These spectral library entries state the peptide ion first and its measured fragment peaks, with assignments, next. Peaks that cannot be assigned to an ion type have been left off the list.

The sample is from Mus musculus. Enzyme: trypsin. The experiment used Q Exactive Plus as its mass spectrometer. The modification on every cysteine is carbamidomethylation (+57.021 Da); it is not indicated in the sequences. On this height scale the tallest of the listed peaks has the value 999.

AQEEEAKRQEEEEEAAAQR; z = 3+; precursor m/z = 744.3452
175.118 ... 222 <y1>
183.076 ... 384 <b2-NH3>
200.102 ... 746 <b2>
329.144 ... 128 <b3>
374.214 ... 157 <y3>
445.250 ... 129 <y4>
516.287 ... 200 <y5>
723.330 ... 151 <y12^2>
774.373 ... 173 <y7>
822.898 ... 195 <y14^2>
887.412 ... 144 <y15^2>
903.410 ... 175 <y8>
951.936 ... 509 <y16^2>
1016.462 ... 999 <y17^2>
Match confidence: confident, 99%

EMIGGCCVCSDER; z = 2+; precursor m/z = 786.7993
133.043 ... 58 <immonium C(cam)>
171.112 ... 29 <int(IG)>
175.118 ... 199 <y1>
218.059 ... 30 <int(GC)>
233.095 ... 538 <a2>
243.080 ... 111 <b2-H2O>
260.106 ... 30 <int(CV)>
261.090 ... 482 <b2>
304.160 ... 335 <y2>
356.162 ... 119 <b3-H2O>
413.181 ... 33 <b4-H2O>
470.206 ... 57 <b5-H2O>
506.221 ... 119 <y4>
543.194 ... 49 <y8^2>
656.759 ... 52 <y11^2>
666.249 ... 447 <y5>
765.322 ... 214 <y6>
925.344 ... 324 <y7>
1085.385 ... 204 <y8>
1142.395 ... 340 <y9>
1199.420 ... 999 <y10>
1312.503 ... 161 <y11>
Match confidence: confident, 99%

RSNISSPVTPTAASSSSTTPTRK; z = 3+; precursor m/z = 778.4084
171.112 ... 109 <int(TP-CO)>
181.097 ... 142 <int(TP-H2O)>
199.107 ... 54 <int(TP)>
252.133 ... 162 <int(PTA-H2O)>
270.143 ... 54 <int(PTA)>
298.178 ... 33 <int(PVT)>
317.144 ... 126 <int(AASS)>
341.180 ... 49 <int(PTAA)>
362.690 ... 107 <b7-H2O^2>
421.229 ... 45 <b8^2>
471.752 ... 125 <b9^2>
501.314 ... 224 <y4>
561.795 ... 140 <y11^2>
570.799 ... 37 <b11^2>
597.312 ... 216 <y12^2>
602.362 ... 108 <y5>
627.318 ... 182 <b6-H2O>
633.340 ... 39 <b13-NH3^2>
645.329 ... 347 <b6>
696.358 ... 304 <y14^2>
703.408 ... 56 <y6>
746.890 ... 60 <y15^2>
790.437 ... 217 <y7>
813.457 ... 63 <a8>
841.452 ... 432 <b8>
877.476 ... 276 <y8>
924.479 ... 64 <b9-H2O>
942.496 ... 999 <b9>
964.501 ... 300 <y9>
1051.531 ... 402 <y10>
1122.577 ... 357 <y11>
1140.619 ... 40 <b11>
1193.606 ... 157 <y12>
1294.662 ... 60 <y13>
1373.689 ... 50 <y14-H2O>
1391.701 ... 359 <y14>
1492.763 ... 43 <y15>
Match confidence: confident, 99%